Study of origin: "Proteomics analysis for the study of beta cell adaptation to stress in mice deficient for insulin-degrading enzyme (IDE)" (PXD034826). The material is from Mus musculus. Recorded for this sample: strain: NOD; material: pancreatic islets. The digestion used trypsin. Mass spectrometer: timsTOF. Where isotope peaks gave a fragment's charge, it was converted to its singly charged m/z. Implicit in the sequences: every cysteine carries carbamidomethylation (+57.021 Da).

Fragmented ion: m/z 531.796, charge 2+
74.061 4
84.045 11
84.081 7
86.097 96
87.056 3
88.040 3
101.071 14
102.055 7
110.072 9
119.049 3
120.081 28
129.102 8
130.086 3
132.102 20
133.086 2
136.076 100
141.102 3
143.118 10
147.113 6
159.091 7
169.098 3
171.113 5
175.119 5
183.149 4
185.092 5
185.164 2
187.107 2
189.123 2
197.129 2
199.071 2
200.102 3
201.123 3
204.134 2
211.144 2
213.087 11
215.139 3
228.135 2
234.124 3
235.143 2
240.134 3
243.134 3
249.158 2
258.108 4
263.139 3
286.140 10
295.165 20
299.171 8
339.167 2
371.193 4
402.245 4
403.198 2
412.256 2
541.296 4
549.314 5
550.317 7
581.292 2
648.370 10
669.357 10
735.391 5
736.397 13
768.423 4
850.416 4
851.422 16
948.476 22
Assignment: VAQLEQVYI (confidence 0.99)
Modified residues: none
Calculated monoisotopic mass: 1061.5757 Da
Intensity explained: 58%
From protein: Small nuclear ribonucleoprotein Sm D3 (Snrpd3, P62320)
Observed mass: 1061.577 Da
Stretches of unproven order: V1-A2
Fragment matches: 84.05 (Imm-E-H2O), 86.10 (Imm-L/I), 101.07 (Imm-Q), 102.06 (Imm-E), 132.10 (y1), 136.08 (Imm-Y), 143.12 (a2), 171.11 (b2), 200.10 (internal-AQ), 215.14 (internal-LE-CO), 228.14 (internal-QV), 235.14 (internal-VY-CO), 243.13 (internal-LE), 258.11 (internal-EQ), 263.14 (internal-VY), 295.17 (y2), 299.17 (b3), 371.19 (internal-QLE), 412.26 (b4), 541.30 (b5), 669.36 (b6), 768.42 (b7)